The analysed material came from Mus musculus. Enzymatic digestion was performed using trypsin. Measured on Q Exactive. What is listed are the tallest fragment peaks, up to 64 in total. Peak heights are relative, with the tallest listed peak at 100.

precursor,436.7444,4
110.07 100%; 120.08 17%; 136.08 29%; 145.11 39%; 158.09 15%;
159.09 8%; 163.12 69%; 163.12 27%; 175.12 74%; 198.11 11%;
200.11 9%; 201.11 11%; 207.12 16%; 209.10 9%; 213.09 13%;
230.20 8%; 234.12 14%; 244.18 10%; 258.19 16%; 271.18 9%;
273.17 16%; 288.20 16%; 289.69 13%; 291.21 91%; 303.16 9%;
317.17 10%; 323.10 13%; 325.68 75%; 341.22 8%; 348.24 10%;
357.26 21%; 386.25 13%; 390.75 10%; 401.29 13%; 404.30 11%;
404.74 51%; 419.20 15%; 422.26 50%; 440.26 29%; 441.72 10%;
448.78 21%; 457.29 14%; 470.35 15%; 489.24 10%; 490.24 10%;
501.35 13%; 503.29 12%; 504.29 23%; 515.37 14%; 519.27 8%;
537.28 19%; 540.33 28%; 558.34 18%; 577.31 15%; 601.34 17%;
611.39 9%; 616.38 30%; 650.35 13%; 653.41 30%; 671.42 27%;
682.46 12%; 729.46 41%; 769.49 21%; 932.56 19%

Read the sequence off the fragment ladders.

Precursor: m/z 436.7444; charge: 4+; neutral mass: 1742.948 Da.

y series (read from the C-terminus; start 19.018, water plus a proton):
y1 291.21: +272.19 = K(+144.10)
y2 422.26: +131.05 = M
y3 537.28: +115.02 = D
Step from the final y ion to the whole peptide (MH+): 1206.68 = an unassigned stretch

b series, read from the N-terminus, starting from a proton (1.007):
b1 273.17: +272.16 = Q with the terminal +144.10
b2 386.25: +113.08 = L/I
b3 457.29: +71.04 = A
b4 558.34: +101.05 = T
b5 671.42: +113.08 = L/I

Given the precursor mass, the b ion at 671.42 and the y ion at 537.28 break bonds that are 536.26 apart: an unassigned stretch

Putting the steps together: [iTRAQ4plex]-QLATL[gap 536.26]DMK[iTRAQ4plex]. This is not a full sequence. Any L could be I.

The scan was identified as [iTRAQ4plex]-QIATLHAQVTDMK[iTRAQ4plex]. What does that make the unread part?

HAQVT accounts for the 536.26 gap (calc. 536.271).
Its calculated mass is 1742.959 Da, and the precursor gives 1742.948.

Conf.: secure, 99%
Peak assignments: 291.21: y1 | 422.26: y2 | 537.28: y3 | 273.17: b1 | 386.25: b2 | 457.29: b3 | 558.34: b4 | 671.42: b5 | 404.74: b6^2 | 440.26: b7^2 | 504.29: b8^2 | 519.27: y3-H2O | 540.33: b4-H2O | 653.41: b5-H2O | 110.07: imm. H | 145.11: cleaved tag